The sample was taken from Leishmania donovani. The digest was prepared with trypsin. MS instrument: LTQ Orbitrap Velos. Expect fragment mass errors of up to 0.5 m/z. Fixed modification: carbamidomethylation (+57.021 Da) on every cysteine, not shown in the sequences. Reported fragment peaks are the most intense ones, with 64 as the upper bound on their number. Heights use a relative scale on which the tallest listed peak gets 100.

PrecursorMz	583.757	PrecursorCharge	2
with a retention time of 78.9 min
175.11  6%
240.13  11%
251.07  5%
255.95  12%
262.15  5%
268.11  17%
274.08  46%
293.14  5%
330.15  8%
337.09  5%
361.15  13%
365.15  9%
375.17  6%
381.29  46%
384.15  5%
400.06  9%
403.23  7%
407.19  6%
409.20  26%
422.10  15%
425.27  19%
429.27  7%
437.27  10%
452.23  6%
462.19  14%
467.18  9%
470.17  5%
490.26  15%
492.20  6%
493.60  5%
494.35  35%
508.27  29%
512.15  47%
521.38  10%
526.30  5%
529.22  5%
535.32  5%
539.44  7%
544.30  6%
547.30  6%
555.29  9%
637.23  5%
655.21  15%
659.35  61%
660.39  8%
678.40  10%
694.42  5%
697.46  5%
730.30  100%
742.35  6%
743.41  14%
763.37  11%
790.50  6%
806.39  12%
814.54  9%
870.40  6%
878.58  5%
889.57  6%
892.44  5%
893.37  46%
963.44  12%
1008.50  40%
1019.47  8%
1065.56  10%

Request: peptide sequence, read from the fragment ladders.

The precursor at m/z 583.757, charge 2+, has a neutral mass of 1165.499 Da.

y series (read from the C-terminus; start 19.018, water plus a proton):
y2 262.15: +243.13 = a gap that fits D + K/Q, or E + N, or G + W, or R + S (order open)
y3 425.27: +163.12 = Y
y4 512.15: +86.88 = S
y5 659.35: +147.20 = F
y6 730.30: +70.95 = A
y7 893.37: +163.07 = Y
y8 1008.50: +115.13 = D
y9 1065.56: +57.06 = G
Taking the last y ion from MH+ leaves 100.95 = T

We read the b series from the N-terminus, starting from a proton (1.007):
b(n) 274.08: +273.07 = a gap that fits C(+57.02) + L/I, or S + W (order open)
b(n) 437.27: +163.19 = Y
b(n) 508.27: +71.00 = A
b(n) 655.21: +146.94 = F
b(n) 742.35: +87.14 = S
From the last b ion to the whole peptide (MH+, less water): 406.15 = an unread stretch

Combined: TGDYAFSY<gap 243.13>. These steps give only the mass of each gap.

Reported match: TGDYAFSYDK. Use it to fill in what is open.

243.13 = DK (calculated 243.122)
Peptide mass: 1165.493 Da (calculated).

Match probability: 99%
Peak labels:
ion	m/z
y(2)	262.15
y(3)	425.27
y(4)	512.15
y(5)	659.35
y(5)++	330.15
y(6)	730.30
y(7)	893.37
y(8)	1008.50
y(9)	1065.56
b(3)	274.08
b(4)	437.27
b(5)	508.27
b(6)	655.21
b(7)	742.35
y(3)-H2O	407.19
b(3)-H2O	255.95
b(5)-H2O	490.26
b(6)-H2O	637.23
a(4)	409.20
y(5) iso1	660.39